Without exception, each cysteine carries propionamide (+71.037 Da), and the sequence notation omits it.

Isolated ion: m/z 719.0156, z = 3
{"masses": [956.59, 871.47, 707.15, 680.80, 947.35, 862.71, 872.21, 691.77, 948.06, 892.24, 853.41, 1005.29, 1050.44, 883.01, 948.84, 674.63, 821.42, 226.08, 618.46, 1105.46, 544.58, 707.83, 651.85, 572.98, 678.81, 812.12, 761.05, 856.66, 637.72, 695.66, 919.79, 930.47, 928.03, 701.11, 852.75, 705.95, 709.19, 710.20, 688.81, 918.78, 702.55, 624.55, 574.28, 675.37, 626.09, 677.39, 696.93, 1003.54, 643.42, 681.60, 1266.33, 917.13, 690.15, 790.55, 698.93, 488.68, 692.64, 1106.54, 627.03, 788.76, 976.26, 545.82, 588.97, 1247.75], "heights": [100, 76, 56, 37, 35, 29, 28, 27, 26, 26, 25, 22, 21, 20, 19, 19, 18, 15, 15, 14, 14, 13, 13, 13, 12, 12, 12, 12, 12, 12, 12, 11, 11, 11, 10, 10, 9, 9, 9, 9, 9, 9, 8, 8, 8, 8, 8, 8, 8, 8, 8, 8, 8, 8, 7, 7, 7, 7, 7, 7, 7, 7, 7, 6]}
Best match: DKGITTYEAADHYAMDIIK (confidence 99%)
Mods: none
Formula: C95H147N23O32S
Precursor error: -2.5 ppm
Bonds covered: 12 of 18
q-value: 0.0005
Source protein: Glu/Leu/Phe/Val dehydrogenase (CPZ25_019405, A0A4P9CF56)
Taxon: Eubacterium maltosivorans
Ions assigned: 690.15 (y6) | 853.41 (y7) | 1105.46 (y9) | 588.97 (y10^2+) | 1247.75 (y11) | 624.55 (y11^2+) | 688.81 (y12^2+) | 871.47 (y15^2+) | 928.03 (y16^2+) | 956.59 (y17^2+) | 680.80 (y18^3+) | 1050.44 (b10) | 651.85 (b12^2+) | 892.24 (b16^2+) | 1005.29 (b18^2+) | 947.35 (y17-H2O^2+) | 226.08 (b2-H2O) | 574.28 (b11-H2O^2+) | 883.01 (b16-H2O^2+) | 1106.54 (y9 iso1)

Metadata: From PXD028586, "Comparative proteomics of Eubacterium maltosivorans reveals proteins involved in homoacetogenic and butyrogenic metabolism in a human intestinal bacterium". The analysed material came from Eubacterium maltosivorans. Sample details: material: cells; time: late exponential phase. Digestion: trypsin. The fragmentation method was CID, and the measurements were made on LTQ Orbitrap. Fragment tolerance: 0.5 m/z.